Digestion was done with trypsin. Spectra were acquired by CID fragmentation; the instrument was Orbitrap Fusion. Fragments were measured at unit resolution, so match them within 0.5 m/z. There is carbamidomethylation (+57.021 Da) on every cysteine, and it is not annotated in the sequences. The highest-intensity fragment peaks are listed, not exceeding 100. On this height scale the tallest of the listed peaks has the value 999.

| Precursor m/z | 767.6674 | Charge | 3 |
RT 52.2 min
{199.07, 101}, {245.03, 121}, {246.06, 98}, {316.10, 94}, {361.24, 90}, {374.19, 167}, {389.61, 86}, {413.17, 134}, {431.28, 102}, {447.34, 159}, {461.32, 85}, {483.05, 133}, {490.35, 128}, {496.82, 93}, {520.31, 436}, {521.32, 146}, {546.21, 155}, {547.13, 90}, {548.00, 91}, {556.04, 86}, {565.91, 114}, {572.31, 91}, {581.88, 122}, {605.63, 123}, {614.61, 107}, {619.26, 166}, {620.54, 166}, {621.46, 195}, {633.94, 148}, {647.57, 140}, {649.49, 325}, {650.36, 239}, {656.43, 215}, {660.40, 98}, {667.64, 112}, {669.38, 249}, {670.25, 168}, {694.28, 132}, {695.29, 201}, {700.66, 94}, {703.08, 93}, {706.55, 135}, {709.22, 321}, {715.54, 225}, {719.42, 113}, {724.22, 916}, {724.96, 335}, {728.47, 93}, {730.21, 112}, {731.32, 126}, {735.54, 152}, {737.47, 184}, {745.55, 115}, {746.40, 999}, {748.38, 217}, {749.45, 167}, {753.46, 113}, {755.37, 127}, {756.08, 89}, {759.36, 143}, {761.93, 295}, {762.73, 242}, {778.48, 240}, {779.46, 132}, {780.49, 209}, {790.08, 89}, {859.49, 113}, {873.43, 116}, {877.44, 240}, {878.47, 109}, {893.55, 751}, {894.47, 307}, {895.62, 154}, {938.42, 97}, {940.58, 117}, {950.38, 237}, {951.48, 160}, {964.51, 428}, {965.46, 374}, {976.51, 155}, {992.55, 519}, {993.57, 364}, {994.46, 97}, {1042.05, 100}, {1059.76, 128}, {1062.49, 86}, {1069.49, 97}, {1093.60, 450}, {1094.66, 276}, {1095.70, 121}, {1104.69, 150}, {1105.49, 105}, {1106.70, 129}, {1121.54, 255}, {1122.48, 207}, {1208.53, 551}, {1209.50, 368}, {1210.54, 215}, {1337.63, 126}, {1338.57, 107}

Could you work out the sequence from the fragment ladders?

The precursor ion at m/z 767.6674 carries charge 3+, so its neutral mass is 2299.980 Da.

y series | from C-terminus | start H2O + H+ (19.018):
y(n) 361.24: +342.22 = a gap (could be R + W, in either order)
y(n) 490.35: +129.11 = E
y(n) 619.26: +128.91 = E
y(n) 748.38: +129.12 = E
y(n) 877.44: +129.06 = E
y(n) 992.55: +115.11 = D
y(n) 1121.54: +128.99 = E
y(n) 1208.53: +86.99 = S
y(n) 1337.63: +129.10 = E
Remainder from the last y ion to MH+: 963.36 = a stretch of undetermined residues

b fragments, read from the N-terminus, starting with one proton (1.007):
b(n) 520.31: +519.30 = a stretch of undetermined residues
b(n) 649.49: +129.18 = E
b(n) 778.48: +128.99 = E
b(n) 893.55: +115.07 = D
b(n) 964.51: +70.96 = A
b(n) 1093.60: +129.09 = E

That gives {519.30}EEDAESEDEEEE{342.22}; these steps do not settle the rest.

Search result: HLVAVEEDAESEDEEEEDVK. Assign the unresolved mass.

- HLVAV: calculated 519.317, observed 519.30
- DVK: calculated 342.190, observed 342.22
Total: 2299.982 Da calculated, 2299.980 Da from the precursor.

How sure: 99%
Ions assigned: {"361.24": "y(3)", "447.34": "b(8)++", "483.05": "b(9)++", "490.35": "y(4)", "496.82": "y(8)++", "520.31": "b(5)", "521.32": "b(5) isotope", "619.26": "y(5)", "621.46": "a(6)", "649.49": "b(6)", "669.38": "y(11)++", "748.38": "y(6)", "778.48": "b(7)", "779.46": "b(7) isotope", "859.49": "y(7)-H2O", "877.44": "y(7)", "878.47": "y(7) isotope", "893.55": "b(8)", "894.47": "b(8) isotope", "964.51": "b(9)", "976.51": "y(17)++", "992.55": "y(8)", "993.57": "y(8) isotope", "1093.60": "b(10)", "1094.66": "b(10) isotope", "1121.54": "y(9)", "1122.48": "y(9) isotope", "1208.53": "y(10)", "1209.50": "y(10) isotope", "1337.63": "y(11)", "1338.57": "y(11) isotope"}